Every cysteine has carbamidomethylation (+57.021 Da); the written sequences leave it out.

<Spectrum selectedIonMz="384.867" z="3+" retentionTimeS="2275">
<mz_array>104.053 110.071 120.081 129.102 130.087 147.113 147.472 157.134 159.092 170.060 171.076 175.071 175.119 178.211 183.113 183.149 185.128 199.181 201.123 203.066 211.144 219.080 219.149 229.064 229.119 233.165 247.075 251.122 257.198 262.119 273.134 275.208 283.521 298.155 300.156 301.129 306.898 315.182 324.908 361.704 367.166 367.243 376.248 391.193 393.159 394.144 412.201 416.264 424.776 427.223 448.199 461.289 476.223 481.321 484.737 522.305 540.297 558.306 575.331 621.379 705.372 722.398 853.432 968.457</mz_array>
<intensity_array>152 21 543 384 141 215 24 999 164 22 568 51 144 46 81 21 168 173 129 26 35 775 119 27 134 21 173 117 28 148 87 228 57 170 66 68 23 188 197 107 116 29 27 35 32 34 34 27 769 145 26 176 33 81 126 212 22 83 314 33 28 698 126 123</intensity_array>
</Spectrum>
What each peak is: y1 +K at 147.113; y2 +K at 275.208; y3 +W at 461.289; y4 +N at 575.331; y5 +F at 722.398; y5²⁺ at 361.704; y6 +M at 853.432; y6²⁺ at 427.223; y7 +D at 968.457; y7²⁺ at 484.737; b2 +AL at 185.128; b3 +D at 300.156; y1-H2O at 129.102; y1-NH3 at 130.087; y2-H2O at 257.198; y4-NH3 at 558.306; y5-NH3 at 705.372; y7-NH3²⁺ at 476.223; a2 at 157.134; LD-CO internal at 201.123; DM-CO internal at 219.080; LD internal at 229.119; DM internal at 247.075; FN internal at 262.119; NW-CO internal at 273.134; NW internal at 301.129; WK internal at 315.182; MFN internal at 393.159; DMF internal at 394.144; FNW internal at 448.199; immonium M at 104.053; immonium F at 120.081; immonium W at 159.092
Likeliest peptide: ALDMFNWKK, probability 0.99
Intensity explained: 67%; Bond coverage: 7 of 8; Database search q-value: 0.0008; Observed mass: 1151.579 Da; Order taken from the database: A1-L2

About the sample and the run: Recorded for this sample: run type: standard; material: synthetic tryptic peptide pool. These are HCD spectra acquired on Orbitrap Fusion ETD. Material: synthetic peptides.